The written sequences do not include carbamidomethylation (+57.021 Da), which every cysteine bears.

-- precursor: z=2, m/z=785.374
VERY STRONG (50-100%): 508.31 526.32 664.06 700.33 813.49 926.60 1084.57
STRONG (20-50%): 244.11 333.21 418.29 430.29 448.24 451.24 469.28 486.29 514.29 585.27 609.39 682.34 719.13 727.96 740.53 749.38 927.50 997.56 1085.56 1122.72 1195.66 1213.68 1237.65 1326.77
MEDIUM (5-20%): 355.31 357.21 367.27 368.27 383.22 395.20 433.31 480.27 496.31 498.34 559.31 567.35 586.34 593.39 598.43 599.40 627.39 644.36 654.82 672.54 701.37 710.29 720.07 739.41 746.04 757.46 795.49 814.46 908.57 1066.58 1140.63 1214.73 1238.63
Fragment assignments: 333.21: y3 +GEK | 448.24: y4 +N(deam) | 585.27: y5 +H | 700.33: y6 +D | 813.49: y7 +I | 926.60: y8 +L | 997.56: y9 +A | 1084.57: y10 +S | 1213.68: y11 +E | 1326.77: y12 +L | 664.06: y12++ | 727.96: y13++ +Q | 244.11: b2 +DQ | 357.21: b3 +L | 486.29: b4 +E | 644.36: b6 +SA | 757.46: b7 +L | 1122.72: b10 +IDH | 1237.65: b11 +N(deam) | 430.29: y4-H2O | 567.35: y5-H2O | 682.34: y6-H2O | 1066.58: y10-H2O | 469.28: b4-NH3 | 627.39: b6-NH3 | 739.41: b7-H2O | 586.34: y5 isotope | 701.37: y6 isotope | 814.46: y7 isotope | 927.50: y8 isotope | 1085.56: y10 isotope | 1214.73: y11 isotope | 1238.63: b11 isotope
Proposed peptide: DQLESALIDHN(deam)GEK
Confidence: 99%
Formula: C65H104N18O27
Calculated mass: 1568.7318 Da
Matched intensity: 59%
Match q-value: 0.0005
Protein match: Thioredoxin reductase (trxB, Q601C1)
Species: Mesomycoplasma hyopneumoniae
Neutral mass: 1568.733 Da
Order not shown by the fragments: G12-K14

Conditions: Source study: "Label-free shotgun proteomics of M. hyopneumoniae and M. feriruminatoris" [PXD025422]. Species listed for the study: Mesomycoplasma hyopneumoniae 232 and Mycoplasma feriruminatoris. The sample: strain: 232; material: cells; medium: Hayflick medium without glucose with 0.5% sodium pyruvate; time: 48 h growth. Protein digestion was performed with trypsin. Run on LTQ Orbitrap Velos, fragmented with CID. MS2 resolution: low (0.5 m/z tolerance).